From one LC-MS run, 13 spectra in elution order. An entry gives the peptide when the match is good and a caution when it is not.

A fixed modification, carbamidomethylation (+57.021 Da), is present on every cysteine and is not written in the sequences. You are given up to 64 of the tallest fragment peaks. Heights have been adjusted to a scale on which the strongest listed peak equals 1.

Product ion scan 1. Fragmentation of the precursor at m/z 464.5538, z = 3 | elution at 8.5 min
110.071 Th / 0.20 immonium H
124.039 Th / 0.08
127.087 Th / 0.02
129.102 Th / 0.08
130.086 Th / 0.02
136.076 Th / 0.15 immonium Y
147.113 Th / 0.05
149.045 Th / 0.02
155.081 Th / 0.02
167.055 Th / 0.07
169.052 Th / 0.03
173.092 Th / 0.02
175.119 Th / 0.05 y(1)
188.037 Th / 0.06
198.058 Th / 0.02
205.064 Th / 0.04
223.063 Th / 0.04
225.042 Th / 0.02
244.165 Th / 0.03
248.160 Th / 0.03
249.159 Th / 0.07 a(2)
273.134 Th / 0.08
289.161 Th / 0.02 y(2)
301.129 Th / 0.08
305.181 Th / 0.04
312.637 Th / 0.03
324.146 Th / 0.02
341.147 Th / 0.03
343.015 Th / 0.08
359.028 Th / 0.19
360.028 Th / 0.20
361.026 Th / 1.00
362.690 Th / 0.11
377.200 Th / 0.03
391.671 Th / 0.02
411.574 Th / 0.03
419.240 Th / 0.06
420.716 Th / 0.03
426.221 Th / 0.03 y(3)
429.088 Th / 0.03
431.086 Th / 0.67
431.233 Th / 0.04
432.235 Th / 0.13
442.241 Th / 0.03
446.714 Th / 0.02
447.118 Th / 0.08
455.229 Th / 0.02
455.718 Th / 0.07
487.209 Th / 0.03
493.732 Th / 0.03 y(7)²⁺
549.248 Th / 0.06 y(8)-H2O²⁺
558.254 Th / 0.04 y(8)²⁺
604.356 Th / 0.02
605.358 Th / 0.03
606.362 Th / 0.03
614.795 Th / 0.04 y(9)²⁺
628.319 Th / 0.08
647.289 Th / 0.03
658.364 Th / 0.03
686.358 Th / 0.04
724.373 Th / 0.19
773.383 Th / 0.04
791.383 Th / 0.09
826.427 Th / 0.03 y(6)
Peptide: YLECSAK(gg)HNR (0.90)
Mods: a diglycine remnant of ubiquitin on K7
Species: Phaffia rhodozyma
Observed mass: 1390.640 Da
Probable co-eluting peptide: HYWHGTK, 2+, precursor 464.73. Ions: 147.113 [y(1)]; 248.160 [y(2)]; 301.129 [b(2)]; 305.181 [y(3)]; 442.241 [y(4)]; 487.209 [b(3)]; 628.319 [y(5)]; 791.383 [y(6)]

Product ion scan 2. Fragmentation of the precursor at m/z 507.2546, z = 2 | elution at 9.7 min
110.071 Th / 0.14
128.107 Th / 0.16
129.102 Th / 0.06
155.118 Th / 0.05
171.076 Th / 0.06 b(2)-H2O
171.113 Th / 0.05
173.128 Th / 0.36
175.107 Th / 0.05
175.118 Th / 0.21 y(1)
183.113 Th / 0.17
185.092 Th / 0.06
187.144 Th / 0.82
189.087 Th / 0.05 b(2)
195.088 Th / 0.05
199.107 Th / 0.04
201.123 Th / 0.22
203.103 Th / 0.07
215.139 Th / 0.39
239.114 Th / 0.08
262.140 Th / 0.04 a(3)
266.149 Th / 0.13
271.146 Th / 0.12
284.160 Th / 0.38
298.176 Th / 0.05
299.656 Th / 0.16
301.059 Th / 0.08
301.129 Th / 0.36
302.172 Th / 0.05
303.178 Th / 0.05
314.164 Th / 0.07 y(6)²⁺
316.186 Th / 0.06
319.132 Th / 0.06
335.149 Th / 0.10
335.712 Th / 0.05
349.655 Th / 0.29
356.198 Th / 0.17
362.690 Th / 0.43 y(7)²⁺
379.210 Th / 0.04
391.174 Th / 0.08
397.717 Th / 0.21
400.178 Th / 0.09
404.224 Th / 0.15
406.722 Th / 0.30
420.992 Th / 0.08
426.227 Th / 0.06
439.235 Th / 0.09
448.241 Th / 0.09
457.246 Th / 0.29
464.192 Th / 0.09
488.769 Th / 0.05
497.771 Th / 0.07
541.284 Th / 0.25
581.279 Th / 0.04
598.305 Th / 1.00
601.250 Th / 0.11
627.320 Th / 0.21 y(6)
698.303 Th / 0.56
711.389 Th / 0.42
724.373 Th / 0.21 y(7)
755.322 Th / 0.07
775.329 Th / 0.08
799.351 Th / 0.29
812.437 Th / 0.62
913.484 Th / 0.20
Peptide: TSTPPNGPSR (0.90)
Mods: none
Species: Phaffia rhodozyma
Observed mass: 1012.495 Da

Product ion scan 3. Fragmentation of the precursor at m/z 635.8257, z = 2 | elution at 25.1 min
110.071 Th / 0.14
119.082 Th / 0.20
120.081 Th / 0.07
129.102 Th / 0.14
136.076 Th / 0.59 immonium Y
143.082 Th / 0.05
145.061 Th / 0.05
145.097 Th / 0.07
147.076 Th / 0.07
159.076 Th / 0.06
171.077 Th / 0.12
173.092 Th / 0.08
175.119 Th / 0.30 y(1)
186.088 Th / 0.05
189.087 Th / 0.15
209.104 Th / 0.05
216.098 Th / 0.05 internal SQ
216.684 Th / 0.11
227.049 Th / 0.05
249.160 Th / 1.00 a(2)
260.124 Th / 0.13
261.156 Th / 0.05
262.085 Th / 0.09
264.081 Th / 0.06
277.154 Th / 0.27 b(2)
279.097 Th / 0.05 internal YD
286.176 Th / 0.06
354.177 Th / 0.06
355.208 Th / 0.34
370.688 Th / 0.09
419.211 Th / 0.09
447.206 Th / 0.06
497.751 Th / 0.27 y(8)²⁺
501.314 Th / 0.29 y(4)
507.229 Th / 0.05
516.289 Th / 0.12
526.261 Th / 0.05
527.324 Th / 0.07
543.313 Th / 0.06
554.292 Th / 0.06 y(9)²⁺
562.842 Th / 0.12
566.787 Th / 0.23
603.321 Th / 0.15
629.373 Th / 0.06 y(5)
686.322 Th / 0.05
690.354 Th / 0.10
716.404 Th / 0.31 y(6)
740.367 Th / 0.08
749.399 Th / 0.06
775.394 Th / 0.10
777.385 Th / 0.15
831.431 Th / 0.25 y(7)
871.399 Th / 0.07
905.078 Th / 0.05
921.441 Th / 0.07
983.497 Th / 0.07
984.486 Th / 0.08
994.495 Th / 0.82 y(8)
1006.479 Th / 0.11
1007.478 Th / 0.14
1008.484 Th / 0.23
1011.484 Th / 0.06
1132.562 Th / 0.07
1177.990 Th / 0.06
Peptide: YIYDSQPTKR (0.99)
Mods: none
Species: Phaffia rhodozyma
Observed mass: 1269.637 Da

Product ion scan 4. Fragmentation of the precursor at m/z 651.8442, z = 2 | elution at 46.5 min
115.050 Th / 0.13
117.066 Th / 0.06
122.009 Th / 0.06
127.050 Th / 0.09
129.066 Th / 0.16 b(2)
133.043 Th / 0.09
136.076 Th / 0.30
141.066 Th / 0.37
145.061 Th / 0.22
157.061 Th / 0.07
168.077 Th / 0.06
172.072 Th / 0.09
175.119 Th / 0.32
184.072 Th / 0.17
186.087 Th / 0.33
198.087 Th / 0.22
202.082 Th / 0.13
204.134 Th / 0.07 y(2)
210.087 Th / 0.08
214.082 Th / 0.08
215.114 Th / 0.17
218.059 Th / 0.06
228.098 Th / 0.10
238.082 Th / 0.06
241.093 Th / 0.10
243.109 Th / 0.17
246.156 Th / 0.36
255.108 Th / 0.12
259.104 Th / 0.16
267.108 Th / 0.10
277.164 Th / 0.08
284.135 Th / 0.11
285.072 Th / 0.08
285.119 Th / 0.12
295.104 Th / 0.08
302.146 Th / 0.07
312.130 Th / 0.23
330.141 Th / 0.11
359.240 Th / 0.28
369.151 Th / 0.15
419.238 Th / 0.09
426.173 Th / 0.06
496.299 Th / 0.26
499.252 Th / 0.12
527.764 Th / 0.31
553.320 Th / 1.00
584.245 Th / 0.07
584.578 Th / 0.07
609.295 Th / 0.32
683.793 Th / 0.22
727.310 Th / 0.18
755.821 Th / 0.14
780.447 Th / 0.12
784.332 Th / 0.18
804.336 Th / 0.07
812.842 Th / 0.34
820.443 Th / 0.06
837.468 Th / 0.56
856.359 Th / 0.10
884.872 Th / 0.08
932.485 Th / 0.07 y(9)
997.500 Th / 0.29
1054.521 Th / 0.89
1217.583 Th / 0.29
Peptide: AGK(gg)DGVTWGLGK (0.80) or AGKDGVTWGLGK(gg) (0.10)
The site of the modification is ambiguous.
Species: Phaffia rhodozyma
Observed mass: 1301.674 Da

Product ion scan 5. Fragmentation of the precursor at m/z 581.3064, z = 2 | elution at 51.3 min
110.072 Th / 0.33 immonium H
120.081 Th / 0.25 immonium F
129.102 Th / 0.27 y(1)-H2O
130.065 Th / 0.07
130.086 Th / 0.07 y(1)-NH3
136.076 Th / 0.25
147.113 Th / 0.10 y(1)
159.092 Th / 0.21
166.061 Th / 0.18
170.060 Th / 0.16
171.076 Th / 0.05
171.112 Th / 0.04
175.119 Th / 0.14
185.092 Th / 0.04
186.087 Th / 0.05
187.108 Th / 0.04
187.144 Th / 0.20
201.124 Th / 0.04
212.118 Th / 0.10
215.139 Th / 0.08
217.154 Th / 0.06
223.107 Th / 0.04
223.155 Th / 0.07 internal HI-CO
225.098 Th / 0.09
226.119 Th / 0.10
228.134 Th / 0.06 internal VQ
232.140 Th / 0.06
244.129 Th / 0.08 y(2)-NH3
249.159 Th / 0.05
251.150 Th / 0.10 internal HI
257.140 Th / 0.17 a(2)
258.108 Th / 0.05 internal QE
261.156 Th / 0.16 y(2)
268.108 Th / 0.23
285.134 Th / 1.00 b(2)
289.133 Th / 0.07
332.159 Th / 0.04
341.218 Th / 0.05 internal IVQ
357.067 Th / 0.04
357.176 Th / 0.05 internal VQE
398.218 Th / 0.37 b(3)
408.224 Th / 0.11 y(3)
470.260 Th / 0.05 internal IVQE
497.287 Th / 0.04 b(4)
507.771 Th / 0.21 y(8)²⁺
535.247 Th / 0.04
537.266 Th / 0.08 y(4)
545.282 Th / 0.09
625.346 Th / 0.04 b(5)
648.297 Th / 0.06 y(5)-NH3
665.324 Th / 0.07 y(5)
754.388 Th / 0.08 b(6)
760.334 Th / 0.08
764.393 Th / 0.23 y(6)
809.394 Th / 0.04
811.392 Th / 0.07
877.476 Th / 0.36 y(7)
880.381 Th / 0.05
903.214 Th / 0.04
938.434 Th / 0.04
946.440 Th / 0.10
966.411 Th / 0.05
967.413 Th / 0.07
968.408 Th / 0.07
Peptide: FHIVQEFNK (0.99)
Mods: none
Species: Phaffia rhodozyma
Observed mass: 1160.598 Da

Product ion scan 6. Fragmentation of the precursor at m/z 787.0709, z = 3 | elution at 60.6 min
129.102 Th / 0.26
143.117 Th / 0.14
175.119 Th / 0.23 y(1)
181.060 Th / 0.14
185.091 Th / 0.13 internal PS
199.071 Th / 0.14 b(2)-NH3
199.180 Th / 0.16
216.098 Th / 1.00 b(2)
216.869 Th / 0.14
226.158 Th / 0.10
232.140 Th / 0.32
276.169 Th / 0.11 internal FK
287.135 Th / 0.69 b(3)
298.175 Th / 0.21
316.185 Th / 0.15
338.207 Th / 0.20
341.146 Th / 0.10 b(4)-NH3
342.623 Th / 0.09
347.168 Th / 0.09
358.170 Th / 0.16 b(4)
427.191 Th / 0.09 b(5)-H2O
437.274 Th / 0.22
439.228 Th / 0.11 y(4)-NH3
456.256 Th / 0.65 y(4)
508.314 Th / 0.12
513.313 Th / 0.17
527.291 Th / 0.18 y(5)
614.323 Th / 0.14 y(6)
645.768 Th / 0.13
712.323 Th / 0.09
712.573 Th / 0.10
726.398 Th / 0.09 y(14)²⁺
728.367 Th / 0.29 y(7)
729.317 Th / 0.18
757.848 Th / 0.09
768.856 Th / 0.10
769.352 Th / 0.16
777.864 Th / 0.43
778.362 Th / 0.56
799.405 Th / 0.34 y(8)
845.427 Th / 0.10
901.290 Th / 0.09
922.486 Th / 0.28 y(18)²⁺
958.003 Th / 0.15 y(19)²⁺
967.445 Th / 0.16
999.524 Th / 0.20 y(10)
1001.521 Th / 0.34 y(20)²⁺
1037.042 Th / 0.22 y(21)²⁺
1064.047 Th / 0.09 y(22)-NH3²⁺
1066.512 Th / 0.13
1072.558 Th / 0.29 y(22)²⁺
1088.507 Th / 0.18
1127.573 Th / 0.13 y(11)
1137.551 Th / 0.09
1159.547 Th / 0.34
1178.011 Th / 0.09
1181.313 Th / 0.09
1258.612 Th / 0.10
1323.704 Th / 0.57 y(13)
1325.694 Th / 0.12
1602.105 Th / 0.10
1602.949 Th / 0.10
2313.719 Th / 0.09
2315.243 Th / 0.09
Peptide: SQAASAGSTFKPVQSLANSAPPSR (0.99)
Mods: none
Species: Phaffia rhodozyma
Observed mass: 2358.191 Da

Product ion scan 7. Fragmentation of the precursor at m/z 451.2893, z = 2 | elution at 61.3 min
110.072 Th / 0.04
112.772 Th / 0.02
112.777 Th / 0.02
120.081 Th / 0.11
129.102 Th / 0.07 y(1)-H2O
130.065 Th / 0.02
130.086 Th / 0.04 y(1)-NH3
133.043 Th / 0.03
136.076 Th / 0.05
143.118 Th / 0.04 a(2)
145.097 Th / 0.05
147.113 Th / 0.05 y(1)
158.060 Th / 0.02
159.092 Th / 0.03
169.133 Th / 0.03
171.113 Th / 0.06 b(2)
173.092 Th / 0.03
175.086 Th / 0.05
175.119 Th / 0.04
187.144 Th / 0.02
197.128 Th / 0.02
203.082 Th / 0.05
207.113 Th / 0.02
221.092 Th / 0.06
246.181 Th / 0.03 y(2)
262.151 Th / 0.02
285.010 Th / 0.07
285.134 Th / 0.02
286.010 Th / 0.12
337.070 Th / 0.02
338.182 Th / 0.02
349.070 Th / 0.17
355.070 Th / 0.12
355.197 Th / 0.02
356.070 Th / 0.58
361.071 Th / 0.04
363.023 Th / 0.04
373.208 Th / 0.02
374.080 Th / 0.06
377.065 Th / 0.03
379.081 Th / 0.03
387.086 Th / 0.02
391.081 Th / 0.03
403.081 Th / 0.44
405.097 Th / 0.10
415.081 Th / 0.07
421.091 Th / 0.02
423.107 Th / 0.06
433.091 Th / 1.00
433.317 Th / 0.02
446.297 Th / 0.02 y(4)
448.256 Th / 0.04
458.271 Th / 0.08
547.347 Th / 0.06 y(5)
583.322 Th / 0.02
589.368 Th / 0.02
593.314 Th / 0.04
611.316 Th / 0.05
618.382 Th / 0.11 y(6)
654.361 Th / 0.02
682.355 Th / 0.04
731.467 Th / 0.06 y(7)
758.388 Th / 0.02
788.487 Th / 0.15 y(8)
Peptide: LGLATSLVK (0.90)
Mods: none
Species: Phaffia rhodozyma
Observed mass: 900.564 Da

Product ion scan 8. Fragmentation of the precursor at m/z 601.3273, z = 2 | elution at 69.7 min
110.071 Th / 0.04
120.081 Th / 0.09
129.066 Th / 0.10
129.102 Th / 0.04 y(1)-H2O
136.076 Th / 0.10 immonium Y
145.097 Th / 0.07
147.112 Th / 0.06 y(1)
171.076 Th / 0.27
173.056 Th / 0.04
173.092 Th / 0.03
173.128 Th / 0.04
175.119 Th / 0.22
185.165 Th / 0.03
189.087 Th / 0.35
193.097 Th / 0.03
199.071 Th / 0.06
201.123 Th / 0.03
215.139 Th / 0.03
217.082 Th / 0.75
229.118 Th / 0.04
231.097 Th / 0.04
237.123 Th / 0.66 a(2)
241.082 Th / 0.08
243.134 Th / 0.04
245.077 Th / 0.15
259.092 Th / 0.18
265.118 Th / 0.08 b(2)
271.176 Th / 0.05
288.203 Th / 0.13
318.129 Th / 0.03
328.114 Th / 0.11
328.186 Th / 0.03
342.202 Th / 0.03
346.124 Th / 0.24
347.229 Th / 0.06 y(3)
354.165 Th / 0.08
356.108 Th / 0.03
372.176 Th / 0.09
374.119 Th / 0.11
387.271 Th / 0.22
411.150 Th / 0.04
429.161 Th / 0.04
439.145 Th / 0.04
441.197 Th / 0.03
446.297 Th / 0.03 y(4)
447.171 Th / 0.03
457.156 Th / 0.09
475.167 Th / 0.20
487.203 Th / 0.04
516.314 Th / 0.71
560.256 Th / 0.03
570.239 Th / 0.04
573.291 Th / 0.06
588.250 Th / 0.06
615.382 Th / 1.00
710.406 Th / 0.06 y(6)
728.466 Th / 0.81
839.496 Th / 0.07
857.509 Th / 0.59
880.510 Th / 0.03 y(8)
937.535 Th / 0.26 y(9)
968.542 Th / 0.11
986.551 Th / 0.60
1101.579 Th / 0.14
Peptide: TYGGLTYVSIK (0.90)
Mods: none
Species: Phaffia rhodozyma
Observed mass: 1200.640 Da
Probable co-eluting peptide: TDEELVEVIR, 2+, precursor 601.82. Ions: 175.119 [y(1)]; 217.082 [b(2)]; 288.203 [y(2)]; 346.124 [b(3)]; 387.271 [y(3)]; 475.167 [b(4)]; 516.314 [y(4)]; 588.250 [b(5)]; 615.382 [y(5)]; 728.466 [y(6)]; 857.509 [y(7)]; 986.551 [y(8)]; 1101.579 [y(9)]

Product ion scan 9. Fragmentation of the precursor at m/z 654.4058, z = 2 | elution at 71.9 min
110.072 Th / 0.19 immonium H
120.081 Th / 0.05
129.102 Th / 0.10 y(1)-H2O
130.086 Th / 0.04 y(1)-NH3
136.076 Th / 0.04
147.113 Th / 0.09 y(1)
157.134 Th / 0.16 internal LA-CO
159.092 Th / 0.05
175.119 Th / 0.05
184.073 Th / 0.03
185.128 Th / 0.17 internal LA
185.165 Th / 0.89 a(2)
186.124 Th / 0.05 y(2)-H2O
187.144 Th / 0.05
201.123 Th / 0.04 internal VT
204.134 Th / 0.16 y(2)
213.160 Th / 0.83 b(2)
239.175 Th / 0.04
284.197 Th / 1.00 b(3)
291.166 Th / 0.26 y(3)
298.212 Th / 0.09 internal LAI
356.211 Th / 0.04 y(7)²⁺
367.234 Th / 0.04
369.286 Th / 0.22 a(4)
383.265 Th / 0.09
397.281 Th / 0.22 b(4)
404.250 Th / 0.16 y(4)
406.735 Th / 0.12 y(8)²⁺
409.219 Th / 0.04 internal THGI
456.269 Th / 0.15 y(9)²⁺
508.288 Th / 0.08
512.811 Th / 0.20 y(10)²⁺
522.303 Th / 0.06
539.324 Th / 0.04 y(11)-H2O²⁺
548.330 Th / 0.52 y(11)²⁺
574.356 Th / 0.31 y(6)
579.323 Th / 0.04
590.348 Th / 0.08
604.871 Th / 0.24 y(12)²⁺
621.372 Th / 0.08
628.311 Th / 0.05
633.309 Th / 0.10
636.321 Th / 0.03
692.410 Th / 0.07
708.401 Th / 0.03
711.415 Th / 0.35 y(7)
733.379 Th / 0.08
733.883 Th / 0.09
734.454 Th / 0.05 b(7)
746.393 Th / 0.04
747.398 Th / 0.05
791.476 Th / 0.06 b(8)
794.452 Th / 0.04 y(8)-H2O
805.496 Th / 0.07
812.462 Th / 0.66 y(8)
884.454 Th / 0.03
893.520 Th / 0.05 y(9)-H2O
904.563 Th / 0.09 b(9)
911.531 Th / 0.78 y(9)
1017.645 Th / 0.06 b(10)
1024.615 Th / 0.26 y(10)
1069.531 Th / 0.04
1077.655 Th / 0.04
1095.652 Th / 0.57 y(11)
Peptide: VLAIVTHGILSGK (0.99)
Mods: none
Species: Phaffia rhodozyma
Observed mass: 1306.797 Da

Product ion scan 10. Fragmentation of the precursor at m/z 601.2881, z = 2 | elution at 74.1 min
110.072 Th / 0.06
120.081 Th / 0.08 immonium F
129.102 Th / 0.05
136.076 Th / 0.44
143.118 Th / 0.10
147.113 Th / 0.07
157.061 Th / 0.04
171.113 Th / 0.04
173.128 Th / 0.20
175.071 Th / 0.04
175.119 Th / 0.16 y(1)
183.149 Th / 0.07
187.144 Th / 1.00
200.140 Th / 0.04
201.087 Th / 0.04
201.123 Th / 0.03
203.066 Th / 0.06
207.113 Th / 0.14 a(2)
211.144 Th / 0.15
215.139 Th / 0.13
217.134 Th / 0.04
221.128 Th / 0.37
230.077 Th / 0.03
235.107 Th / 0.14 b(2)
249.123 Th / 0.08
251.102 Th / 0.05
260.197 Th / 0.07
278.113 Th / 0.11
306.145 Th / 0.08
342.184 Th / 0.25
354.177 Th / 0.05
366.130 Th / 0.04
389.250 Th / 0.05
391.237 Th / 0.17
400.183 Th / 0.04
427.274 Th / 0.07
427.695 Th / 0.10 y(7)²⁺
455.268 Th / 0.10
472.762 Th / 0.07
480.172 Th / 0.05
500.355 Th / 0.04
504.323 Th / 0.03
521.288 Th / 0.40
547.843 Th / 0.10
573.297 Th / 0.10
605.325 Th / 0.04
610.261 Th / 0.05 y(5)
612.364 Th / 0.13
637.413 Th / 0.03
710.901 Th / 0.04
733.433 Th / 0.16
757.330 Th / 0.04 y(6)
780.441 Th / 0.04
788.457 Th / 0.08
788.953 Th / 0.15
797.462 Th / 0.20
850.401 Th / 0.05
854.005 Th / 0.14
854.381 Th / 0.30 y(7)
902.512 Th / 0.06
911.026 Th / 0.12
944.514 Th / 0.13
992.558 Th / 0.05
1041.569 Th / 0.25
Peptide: SFIPFCTSSR (0.90)
Mods: only the fixed ones
Species: Phaffia rhodozyma
Observed mass: 1200.562 Da

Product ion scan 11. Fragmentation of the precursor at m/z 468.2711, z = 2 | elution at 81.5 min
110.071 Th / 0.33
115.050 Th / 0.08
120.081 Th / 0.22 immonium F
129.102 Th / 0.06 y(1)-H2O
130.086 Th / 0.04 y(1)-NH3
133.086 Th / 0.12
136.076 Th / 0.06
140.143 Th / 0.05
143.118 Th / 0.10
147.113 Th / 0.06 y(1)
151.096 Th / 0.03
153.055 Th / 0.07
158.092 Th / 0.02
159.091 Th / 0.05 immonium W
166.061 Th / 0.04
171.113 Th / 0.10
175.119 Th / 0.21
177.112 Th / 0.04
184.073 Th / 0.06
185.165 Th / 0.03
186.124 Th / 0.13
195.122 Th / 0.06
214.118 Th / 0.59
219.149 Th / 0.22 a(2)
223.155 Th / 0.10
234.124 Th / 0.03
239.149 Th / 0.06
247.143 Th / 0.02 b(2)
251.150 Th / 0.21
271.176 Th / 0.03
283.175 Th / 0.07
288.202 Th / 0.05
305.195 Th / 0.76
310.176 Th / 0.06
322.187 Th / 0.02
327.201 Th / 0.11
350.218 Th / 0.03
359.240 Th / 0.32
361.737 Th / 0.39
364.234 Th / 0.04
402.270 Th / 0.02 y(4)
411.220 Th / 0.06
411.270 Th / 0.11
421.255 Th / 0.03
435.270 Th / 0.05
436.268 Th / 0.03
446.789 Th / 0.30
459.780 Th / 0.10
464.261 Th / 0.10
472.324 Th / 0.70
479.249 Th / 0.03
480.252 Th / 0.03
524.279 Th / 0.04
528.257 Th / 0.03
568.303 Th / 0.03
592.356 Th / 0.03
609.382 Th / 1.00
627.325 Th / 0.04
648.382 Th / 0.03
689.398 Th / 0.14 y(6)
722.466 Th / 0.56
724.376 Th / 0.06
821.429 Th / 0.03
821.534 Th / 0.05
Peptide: FVWTALAK (0.90)
Mods: none
Species: Phaffia rhodozyma
Observed mass: 934.528 Da

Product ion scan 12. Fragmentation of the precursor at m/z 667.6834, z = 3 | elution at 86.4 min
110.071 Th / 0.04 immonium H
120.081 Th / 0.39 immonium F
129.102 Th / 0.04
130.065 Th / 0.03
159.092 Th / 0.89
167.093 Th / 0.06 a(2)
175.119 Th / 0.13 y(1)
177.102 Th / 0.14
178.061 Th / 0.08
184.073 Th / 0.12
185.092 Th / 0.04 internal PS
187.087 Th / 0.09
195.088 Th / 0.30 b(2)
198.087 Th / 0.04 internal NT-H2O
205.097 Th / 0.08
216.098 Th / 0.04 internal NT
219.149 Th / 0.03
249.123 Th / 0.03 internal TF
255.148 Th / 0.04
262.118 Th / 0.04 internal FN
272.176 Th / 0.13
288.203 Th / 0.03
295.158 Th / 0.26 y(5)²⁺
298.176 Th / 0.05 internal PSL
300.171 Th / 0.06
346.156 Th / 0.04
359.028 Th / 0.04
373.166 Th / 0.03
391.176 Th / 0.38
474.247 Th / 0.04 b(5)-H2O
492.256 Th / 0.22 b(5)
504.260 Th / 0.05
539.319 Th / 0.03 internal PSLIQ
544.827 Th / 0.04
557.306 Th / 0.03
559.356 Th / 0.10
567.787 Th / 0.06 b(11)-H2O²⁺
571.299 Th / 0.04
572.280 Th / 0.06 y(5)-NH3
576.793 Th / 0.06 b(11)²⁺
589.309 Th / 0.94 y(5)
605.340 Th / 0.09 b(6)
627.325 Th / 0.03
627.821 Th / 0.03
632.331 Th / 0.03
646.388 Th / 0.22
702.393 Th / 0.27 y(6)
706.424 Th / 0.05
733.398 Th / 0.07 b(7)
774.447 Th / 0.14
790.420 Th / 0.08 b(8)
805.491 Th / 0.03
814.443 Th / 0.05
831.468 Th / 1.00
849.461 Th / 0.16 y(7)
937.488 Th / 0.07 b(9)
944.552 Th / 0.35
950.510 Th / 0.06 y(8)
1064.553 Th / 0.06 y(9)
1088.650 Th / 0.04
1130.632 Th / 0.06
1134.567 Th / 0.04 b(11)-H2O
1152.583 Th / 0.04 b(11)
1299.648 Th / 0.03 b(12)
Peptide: GHPSLIQGFNTFLPPGYR (0.99)
Mods: none
Species: Phaffia rhodozyma
Observed mass: 2000.028 Da
Probable co-eluting peptide: GFWLGQSGTLLR, 2+, precursor 667.86. Ions: 205.097 [b(2)]; 288.203 [y(2)]; 391.176 [b(3)]; 504.260 [b(4)]; 559.356 [y(5)]; 646.388 [y(6)]; 774.447 [y(7)]; 831.468 [y(8)]; 944.552 [y(9)]; 1130.632 [y(10)]

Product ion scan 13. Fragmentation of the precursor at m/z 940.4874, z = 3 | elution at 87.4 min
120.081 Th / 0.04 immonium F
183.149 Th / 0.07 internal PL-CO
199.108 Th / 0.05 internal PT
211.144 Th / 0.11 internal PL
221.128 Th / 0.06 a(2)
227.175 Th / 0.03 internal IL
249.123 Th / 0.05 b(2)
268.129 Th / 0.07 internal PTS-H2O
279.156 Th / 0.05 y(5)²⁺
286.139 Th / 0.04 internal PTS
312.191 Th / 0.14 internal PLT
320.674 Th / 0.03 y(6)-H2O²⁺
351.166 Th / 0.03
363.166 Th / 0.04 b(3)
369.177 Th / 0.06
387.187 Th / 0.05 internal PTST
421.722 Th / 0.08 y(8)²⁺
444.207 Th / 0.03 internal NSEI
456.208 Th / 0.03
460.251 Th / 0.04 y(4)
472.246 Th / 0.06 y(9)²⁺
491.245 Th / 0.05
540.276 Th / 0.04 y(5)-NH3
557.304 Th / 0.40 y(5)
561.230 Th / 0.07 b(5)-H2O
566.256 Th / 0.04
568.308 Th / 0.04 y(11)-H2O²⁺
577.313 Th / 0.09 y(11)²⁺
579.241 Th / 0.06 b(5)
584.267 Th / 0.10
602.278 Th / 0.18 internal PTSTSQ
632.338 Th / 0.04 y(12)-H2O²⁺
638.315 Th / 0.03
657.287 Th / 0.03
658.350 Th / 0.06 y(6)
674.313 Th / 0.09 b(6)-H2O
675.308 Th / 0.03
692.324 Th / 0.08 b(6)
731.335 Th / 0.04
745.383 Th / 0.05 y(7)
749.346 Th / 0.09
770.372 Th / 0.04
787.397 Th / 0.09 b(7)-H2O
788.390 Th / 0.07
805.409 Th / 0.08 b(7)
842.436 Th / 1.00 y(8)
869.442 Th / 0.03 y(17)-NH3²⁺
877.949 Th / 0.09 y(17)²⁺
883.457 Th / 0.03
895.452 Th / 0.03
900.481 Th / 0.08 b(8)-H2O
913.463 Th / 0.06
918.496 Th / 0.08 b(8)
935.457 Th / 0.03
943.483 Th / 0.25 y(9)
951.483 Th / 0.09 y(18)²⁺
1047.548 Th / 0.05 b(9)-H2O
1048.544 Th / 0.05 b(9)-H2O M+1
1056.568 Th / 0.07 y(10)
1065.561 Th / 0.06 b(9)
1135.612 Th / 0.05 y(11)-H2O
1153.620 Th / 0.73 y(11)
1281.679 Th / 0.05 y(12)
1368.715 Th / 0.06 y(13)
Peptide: TFNSEILLFPTSTSQPLTPSTPPTSR (0.99)
Mods: none
Species: Phaffia rhodozyma
Observed mass: 2818.440 Da

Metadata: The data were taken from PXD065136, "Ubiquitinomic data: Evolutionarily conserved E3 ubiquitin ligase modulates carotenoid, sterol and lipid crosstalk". Taxon: Phaffia rhodozyma. Sample details: strain: CBS 6938; material: cells; time: 12 h culture; extract: K-ε-GG ubiquitin remnant peptide enrichment. The digestion used trypsin. Run on Q Exactive HF-X, fragmented with HCD.